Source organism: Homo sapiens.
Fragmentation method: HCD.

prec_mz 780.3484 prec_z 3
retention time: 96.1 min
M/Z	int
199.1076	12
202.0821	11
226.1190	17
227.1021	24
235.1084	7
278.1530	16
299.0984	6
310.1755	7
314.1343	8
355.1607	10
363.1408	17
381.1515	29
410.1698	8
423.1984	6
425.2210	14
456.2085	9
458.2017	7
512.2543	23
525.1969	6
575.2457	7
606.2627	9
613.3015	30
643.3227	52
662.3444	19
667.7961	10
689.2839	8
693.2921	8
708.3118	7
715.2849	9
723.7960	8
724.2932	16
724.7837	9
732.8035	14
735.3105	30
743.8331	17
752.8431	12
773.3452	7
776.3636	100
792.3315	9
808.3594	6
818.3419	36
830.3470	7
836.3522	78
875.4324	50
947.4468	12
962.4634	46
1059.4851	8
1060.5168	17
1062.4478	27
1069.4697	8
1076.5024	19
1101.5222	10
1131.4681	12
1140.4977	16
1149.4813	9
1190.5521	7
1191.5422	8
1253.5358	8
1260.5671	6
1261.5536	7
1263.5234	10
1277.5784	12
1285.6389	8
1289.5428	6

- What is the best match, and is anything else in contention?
  NEHPQETPESNNSVYTSFMK (prob. 0.99)

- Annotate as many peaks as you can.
  - 278.1530: y2
- 425.2210: y3
- 512.2543: y4
- 613.3015: y5
- 776.3636: y6
- 875.4324: y7
- 962.4634: y8
- 1076.5024: y9
- 1190.5521: y10
- 1277.5784: y11
- 381.1515: b3
- 606.2627: b5
- 735.3105: b6
- 836.3522: b7
- 1062.4478: b9
- 1149.4813: b10
- 575.2457: b10++
- 1263.5234: b11
- 689.2839: b12++
- 732.8035: b13++
- 1059.4851: y9-NH3
- 1260.5671: y11-NH3
- 743.8331: y13-NH3++
- 363.1408: b3-H2O
- 818.3419: b7-H2O
- 410.1698: b7-NH3++
- 458.2017: b8-H2O++
- 1131.4681: b10-H2O
- 723.7960: b13-H2O++
- 724.2932: b13-NH3++
- 808.3594: a7
- 199.1076: TP internal
- 202.0821: SN internal
- 226.1190: PQ internal
- 227.1021: PE internal
- 235.1084: SF internal
- 314.1343: PES internal
- 355.1607: PQE internal
- 456.2085: PQET internal

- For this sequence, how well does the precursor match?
  The theoretical m/z is 780.3463, which gives an error of +2.6 ppm.

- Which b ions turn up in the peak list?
  b3, b5, b6, b7, b9, b10, b11, b12 and b13.

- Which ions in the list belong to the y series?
  y2, y3, y4, y5, y6, y7, y8, y9, y10 and y11.

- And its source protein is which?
  5'-AMP-activated protein kinase subunit gamma-1 (PRKAG1, P54619), residues 15 to 34.